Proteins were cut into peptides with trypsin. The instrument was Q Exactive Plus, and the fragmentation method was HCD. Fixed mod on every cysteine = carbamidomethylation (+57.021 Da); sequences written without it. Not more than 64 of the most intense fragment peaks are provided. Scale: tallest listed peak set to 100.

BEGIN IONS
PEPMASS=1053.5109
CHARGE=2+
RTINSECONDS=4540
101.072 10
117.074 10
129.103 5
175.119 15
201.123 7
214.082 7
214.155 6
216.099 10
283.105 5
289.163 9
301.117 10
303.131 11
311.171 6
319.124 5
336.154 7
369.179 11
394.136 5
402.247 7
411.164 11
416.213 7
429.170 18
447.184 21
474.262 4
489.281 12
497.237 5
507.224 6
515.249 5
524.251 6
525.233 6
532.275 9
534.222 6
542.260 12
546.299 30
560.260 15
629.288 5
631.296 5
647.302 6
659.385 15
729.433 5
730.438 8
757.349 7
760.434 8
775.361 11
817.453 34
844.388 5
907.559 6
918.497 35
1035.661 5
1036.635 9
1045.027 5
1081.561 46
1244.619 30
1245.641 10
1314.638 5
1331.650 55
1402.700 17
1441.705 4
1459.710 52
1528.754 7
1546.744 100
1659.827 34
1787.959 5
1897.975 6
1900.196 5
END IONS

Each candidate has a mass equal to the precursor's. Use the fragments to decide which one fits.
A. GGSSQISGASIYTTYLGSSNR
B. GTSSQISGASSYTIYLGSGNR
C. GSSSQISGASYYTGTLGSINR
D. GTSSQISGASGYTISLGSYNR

C = GSSSQISGASYYTGTLGSINR.

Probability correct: 0.99
Peak identities:
| m/z | ion |
|---|---|
| 1546.744 | y15 |
| 1331.650 | y12 |
| 1459.710 | y14 |
| 1081.561 | y10 |
| 918.497 | y9 |
| 817.453 | y8 |
| 1659.827 | y16 |
| 1244.619 | y11 |
| 546.299 | y5 |
| 447.184 | b5 |
| 429.170 | b5-H2O |
| 1402.700 | y13 |
| 659.385 | y6 |
| 175.119 | y1 |
| 560.260 | b6 |
| 542.260 | b6-H2O |
| 489.281 | y4 |
| 303.131 | internal-SSQ |
| 775.361 | b9 |
| 216.099 | internal-SQ |
| 301.117 | b4-H2O |
| 101.072 | immonium Q |
| 289.163 | y2 |
| 532.275 | y10-H2O++ |
| 760.434 | y7 |
| 214.082 | b3-H2O |
| 402.247 | y3 |
| 757.349 | b9-H2O |
| 416.213 | internal-SSQI |
| 1528.754 | y15-H2O |
| 201.123 | internal-IS |
| 647.302 | b7 |
| 629.288 | b7-H2O |
| 1314.638 | y12-NH3 |
| 319.124 | b4 |
| 844.388 | b10-H2O |
| 1441.705 | y14-H2O |